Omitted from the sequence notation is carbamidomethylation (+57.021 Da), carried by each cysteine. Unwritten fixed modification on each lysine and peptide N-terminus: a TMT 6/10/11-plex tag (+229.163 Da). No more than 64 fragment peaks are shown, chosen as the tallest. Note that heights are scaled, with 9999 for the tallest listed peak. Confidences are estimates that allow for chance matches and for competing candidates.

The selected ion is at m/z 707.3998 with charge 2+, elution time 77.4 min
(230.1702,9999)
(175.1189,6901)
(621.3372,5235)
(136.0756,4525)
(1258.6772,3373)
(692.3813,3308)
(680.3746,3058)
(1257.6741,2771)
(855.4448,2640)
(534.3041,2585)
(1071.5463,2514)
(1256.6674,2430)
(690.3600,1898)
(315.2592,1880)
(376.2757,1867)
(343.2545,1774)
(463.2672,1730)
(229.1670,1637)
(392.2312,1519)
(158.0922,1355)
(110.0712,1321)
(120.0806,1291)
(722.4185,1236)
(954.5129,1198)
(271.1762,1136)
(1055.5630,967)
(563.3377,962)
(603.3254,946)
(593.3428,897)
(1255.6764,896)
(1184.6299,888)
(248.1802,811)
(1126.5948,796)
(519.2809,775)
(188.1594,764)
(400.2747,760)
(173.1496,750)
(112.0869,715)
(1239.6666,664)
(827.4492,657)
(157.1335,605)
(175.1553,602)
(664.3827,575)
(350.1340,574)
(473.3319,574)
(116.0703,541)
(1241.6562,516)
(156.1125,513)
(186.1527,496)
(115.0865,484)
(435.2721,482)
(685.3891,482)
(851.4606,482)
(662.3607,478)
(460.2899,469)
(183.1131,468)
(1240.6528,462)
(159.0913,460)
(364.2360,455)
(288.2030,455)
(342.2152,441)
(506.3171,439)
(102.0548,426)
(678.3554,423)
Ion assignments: 175.12: y1+ +R | 288.20: y2+ +L | 460.29: y4+ +TA | 722.42: y6+ +YV | 851.46: y7+ +E | 1071.55: y9+ +GY | 343.25: b1+ +L | 400.27: b2+ +G | 563.34: b3+ +Y | 692.38: b4+ +E | 855.44: b5+ +Y | 954.51: b6+ +V | 1055.56: b7+ +T | 1126.59: b8+ +A | 158.09: y1-NH3+ | 271.18: y2-NH3+ | 342.22: y3-NH3+ | 315.26: a1+ | 664.38: a4+ | 827.45: a5+ | 350.13: int(GYE) | 102.05: imm(E) | 112.09: imm(R-NH3) | 136.08: imm(Y) | 230.17: intact tag
Match: LGYEYVTALR [confident]
Modified residues: only the fixed ones
Elemental formula: C63[13C]4H105N14[15N]O18
Theoretical neutral mass: 1412.7867 Da
Precursor mass error: -1.1 ppm
Share of listed intensity explained: 50%
Measured neutral mass: 1412.785 Da
Order taken from the database: none

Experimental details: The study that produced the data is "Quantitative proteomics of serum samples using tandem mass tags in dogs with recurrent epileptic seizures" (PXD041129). The origin of the sample is Canis lupus. Recorded for this sample: material: serum. The proteins had been digested by trypsin. Spectrometer: Q Exactive.